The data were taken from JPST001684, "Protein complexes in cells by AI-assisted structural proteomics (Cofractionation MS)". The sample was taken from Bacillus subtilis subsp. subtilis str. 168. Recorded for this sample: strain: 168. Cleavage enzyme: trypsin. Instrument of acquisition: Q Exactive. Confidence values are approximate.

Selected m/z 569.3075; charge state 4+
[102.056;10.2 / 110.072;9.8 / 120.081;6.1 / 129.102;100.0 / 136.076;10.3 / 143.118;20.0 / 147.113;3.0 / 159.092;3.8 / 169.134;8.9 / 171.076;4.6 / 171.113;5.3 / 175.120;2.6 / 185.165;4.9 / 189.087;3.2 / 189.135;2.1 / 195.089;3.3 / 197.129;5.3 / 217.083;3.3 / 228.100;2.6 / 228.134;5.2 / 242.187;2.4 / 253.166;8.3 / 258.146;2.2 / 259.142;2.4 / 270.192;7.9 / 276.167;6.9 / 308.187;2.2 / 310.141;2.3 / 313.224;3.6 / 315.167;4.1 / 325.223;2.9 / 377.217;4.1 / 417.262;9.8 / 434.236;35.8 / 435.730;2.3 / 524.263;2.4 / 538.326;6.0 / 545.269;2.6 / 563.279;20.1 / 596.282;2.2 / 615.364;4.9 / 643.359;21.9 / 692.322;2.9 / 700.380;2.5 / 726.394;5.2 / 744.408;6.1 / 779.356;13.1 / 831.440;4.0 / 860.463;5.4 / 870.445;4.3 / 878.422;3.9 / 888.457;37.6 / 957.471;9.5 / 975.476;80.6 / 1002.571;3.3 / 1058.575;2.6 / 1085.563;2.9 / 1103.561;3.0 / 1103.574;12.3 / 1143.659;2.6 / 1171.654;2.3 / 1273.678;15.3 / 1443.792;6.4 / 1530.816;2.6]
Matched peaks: y_1 +R[+14.0157] = 189.135 | y_2 +S = 276.167 | y_3 +T = 377.217 | y_4 +G = 434.236 | y_5 +E = 563.279 | y_6 +E = 692.322 | y_7 +S = 779.356 | y_8 +V = 878.422 | y_9 +P = 975.476 | y_10 +K = 1103.574 | y_12 +GI = 1273.678 | y_14 +GI = 1443.792 | y_15 +S = 1530.816 | b_2 +IR = 270.192 | b_3 +F = 417.262 | b_5 +PE = 643.359 | b_6 +T = 744.408 | b_7 +S = 831.440 | b_8 +G = 888.457 | b_10 +IG = 1058.575 | b_11 +I = 1171.654 | y_2-NH3 = 259.142 | y_5-H2O = 545.269 | y_9-H2O = 957.471 | y_10-H2O = 1085.563 | b_2-NH3 = 253.166 | b_6-H2O = 726.394 | b_8-H2O = 870.445 | b_8-H2O^2+ = 435.730 | a_5 = 615.364 | a_8 = 860.463 | a_11 = 1143.659 | int. GI-CO = 143.118 | int. PV-CO = 169.134 | int. TS-H2O = 171.076 | int. GI = 171.113 | int. TS = 189.087 | int. PV = 197.129 | int. SE = 217.083 | int. GIG = 228.134 | int. IK = 242.187 | int. SGI = 258.146 | int. SGIG = 315.167 | int. KPV = 325.223 | imm. E = 102.056 | imm. F = 120.081
Likeliest peptide: IRFPETSGIGIKPVSEEGTSR[+14.0157]
Match probability: 90%
Alternatives: none close
Chemical formula: C99H164N28O33; Mass error: -0.3 ppm; Intensity explained: 72%; Cleavages seen: 18 of 20; From protein: Isocitrate dehydrogenase [NADP] (icd, P39126); Protein positions: 179-199; Order not fixed by the main ion series: I1-R2, P4-E5